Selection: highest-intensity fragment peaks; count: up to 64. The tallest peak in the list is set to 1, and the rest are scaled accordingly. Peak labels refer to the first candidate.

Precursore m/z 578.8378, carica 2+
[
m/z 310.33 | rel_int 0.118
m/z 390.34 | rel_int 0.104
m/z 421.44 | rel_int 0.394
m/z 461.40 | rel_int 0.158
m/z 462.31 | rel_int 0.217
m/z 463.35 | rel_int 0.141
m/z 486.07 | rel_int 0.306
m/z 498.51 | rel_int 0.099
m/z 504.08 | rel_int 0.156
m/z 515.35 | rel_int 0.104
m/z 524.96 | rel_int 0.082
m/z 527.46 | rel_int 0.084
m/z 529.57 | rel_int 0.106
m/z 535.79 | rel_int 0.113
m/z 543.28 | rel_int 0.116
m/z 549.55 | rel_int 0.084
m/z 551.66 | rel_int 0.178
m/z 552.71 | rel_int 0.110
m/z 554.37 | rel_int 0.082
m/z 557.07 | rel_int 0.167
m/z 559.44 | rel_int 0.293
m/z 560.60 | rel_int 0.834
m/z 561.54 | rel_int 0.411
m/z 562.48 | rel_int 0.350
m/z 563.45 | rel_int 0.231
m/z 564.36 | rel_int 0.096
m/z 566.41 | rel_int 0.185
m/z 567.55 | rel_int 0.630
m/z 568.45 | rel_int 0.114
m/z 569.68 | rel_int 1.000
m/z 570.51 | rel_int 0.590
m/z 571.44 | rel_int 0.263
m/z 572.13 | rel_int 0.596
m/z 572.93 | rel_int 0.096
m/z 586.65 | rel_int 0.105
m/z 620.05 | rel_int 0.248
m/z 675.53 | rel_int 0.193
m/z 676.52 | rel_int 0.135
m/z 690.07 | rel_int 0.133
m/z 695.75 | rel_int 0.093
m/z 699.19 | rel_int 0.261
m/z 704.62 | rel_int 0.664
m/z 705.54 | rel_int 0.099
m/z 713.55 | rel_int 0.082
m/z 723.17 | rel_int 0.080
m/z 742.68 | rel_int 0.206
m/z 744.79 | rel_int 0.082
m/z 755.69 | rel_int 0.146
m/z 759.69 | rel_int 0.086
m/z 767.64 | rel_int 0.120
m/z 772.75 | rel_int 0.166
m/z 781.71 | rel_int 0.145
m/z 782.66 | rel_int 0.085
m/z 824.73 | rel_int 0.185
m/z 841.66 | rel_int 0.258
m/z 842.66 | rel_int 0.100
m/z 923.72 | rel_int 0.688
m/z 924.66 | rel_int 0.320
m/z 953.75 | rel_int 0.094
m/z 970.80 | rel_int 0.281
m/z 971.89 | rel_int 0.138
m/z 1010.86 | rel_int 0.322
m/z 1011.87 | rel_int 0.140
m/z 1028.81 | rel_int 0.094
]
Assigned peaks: 390.34 y4+ | 586.65 y6+ | 742.68 y7+ | 841.66 y8+ | 421.44 y8++ | 970.80 y9+ | 486.07 y9++ | 767.64 b7+ | 923.72 b9+ | 1010.86 b10+ | 953.75 y9-NH3+ | 824.73 b8+ or y8-NH3+ | 569.68 precursor-H2O++ | 842.66 y8+ isotope | 924.66 b9+ isotope | 971.89 y9+ isotope | 1011.87 b10+ isotope
Shortlist:
#1 SVEVRPVGVSK: very strong
PTMs: none | Theoretical neutral mass: 1155.6612 Da | Intensity explained: 33% | Bond coverage: 7 of 10 | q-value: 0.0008 | Neutral mass: 1155.661 Da

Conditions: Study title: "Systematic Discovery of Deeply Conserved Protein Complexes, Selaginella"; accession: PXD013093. Derived from Selaginella moellendorffii. Sample conditions: run type: fraction series; material: green tissue; extract: native protein extract, size exclusion chromatography; fraction: SEC fraction 04. Digestion of the proteins employed trypsin. The mass spectrometer used for acquisition was Orbitrap Fusion Lumos. Fragments were measured at unit resolution, so match them within 0.5 m/z.